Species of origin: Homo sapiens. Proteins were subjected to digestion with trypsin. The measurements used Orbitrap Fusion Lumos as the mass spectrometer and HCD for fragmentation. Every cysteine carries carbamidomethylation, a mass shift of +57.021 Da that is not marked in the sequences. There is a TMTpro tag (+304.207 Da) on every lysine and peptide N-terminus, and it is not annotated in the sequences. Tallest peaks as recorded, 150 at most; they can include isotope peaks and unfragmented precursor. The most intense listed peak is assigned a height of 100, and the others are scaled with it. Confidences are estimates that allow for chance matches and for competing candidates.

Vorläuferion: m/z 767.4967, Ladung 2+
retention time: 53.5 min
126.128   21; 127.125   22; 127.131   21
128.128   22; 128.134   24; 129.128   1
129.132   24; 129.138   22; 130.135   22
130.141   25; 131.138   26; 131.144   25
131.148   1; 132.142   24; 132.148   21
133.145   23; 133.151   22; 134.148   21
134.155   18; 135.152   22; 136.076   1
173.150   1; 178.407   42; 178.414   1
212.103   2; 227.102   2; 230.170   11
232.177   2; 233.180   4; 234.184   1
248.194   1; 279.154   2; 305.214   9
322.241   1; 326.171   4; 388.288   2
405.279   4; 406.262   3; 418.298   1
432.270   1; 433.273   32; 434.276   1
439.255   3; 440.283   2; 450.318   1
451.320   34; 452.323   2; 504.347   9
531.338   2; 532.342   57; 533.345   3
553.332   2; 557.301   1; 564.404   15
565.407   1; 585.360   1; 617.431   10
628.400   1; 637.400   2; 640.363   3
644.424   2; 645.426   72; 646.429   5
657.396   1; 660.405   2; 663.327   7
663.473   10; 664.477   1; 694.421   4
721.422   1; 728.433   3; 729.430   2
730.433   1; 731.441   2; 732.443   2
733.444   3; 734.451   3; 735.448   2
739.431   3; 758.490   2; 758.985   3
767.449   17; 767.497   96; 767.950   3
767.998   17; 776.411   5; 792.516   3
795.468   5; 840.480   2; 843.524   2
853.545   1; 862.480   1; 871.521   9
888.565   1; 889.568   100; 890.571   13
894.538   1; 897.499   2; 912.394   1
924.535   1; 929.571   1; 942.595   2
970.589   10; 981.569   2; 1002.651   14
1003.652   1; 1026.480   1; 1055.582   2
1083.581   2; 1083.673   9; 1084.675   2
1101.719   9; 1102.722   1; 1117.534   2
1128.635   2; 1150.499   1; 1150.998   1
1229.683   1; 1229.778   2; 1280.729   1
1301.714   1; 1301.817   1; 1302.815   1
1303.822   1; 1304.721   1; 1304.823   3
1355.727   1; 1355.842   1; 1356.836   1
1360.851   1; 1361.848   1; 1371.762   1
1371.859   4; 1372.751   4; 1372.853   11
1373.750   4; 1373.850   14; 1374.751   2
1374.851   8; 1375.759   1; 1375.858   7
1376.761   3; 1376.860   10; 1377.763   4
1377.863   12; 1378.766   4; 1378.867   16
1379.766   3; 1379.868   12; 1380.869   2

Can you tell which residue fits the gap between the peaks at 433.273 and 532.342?
A residue mass of 99.068, that of valine (V), matches the observed gap of 99.069.

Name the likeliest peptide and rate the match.
QVIPEVIK
Match confidence: secure, 99%

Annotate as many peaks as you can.
mz,ion
889.568,y_5
767.497,precursor(2+)
645.426,b_3
532.342,b_2
451.320,y_1
433.273,b_1
131.138,tag reporter
130.141,tag reporter
131.144,tag reporter
132.142,tag reporter
129.132,tag reporter
128.134,tag reporter
133.145,tag reporter
128.128,tag reporter
133.151,tag reporter
127.125,tag reporter
135.152,tag reporter
130.135,tag reporter
129.138,tag reporter
132.148,tag reporter
134.148,tag reporter
126.128,tag reporter
127.131,tag reporter
134.155,tag reporter
767.998,precursor(2+) M+1
564.404,y_2
1002.651,y_6
890.571,y_5 M+1
970.589,b_6
617.431,a_3
663.473,y_3
871.521,b_5
1083.673,b_7
305.214,tag ion
1101.719,y_7
504.347,a_2
646.429,b_3 M+1
405.279,a_1
326.171,internal PEV
792.516,y_4
533.345,b_2 M+1
758.985,precursor-NH3(2+)
439.255,internal VIPE
758.490,precursor-H2O(2+)
942.595,a_6
227.102,internal PE
452.323,y_1 M+1
1084.675,b_7 M+1
843.524,a_5
434.276,b_1 M+1
1102.722,y_7 M+1
628.400,b_3-NH3
1003.652,y_6 M+1
664.477,y_3 M+1
129.128,tag reporter
565.407,y_2 M+1
131.148,tag reporter

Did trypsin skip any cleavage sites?
None present.

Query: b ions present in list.
b1, b2, b3, b5, b6 and b7.